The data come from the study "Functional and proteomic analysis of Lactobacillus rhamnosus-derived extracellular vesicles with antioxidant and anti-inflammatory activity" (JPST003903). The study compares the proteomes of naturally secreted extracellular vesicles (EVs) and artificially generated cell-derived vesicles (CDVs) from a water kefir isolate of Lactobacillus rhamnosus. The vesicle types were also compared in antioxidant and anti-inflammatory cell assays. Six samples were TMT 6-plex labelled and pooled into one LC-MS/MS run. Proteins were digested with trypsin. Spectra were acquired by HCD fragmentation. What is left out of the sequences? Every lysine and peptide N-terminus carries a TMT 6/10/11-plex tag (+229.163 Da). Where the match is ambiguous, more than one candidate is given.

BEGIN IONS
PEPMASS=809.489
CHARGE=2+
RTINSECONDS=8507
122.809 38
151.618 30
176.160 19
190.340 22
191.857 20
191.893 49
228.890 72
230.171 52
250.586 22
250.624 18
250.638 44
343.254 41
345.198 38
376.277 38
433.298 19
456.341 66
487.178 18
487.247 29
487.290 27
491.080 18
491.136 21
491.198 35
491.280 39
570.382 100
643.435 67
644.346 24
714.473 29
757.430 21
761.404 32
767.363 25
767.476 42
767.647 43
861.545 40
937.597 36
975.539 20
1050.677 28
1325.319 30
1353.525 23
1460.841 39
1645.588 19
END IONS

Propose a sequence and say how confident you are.
N(deam)DALIFAPLGK (almost certain, 99%)

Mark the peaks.
376.28 y1 | 433.30 y2 | 643.44 y4 | 714.47 y5 | 861.55 y6 | 345.20 b1 | 644.35 b4 | 757.43 b5 | 975.54 b7 | 230.17 intact tag

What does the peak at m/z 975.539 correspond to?
The identity of the m/z 975.539 peak is b7: the first 7 residues (NDALIFA), charge 1+.